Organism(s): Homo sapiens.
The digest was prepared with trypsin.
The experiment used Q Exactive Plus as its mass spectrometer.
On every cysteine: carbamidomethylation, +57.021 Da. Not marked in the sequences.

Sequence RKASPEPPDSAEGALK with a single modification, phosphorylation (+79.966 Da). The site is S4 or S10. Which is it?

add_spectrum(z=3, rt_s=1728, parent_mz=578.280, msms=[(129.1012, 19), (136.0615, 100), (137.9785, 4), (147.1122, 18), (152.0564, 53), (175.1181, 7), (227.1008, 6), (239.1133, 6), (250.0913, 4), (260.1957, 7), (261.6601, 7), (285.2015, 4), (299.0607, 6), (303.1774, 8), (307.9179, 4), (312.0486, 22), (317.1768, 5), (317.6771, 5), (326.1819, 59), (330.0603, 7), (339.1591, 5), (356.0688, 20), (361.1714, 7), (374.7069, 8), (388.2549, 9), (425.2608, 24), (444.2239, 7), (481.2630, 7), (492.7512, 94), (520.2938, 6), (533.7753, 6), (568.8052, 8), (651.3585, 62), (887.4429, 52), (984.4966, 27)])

Site: S4. Peptide: RKAS(ph)PEPPDSAEGALK. Placement on S4 fits y10++ at 492.7512, y9 at 887.4429 and y10 at 984.4966; placement on S10 does not.

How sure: 99%
Assigned peaks:
ion	m/z
y1-H2O	129.10
y1	147.11
internal PE	227.10
y2	260.20
b5-H3PO4++	261.66
b2	285.20
b6-H3PO4++	326.18
b7-H3PO4++	374.71
y4	388.25
b4-H3PO4	425.26
y9++	444.22
y10++	492.75
b6-H3PO4	651.36
y9	887.44
y10	984.50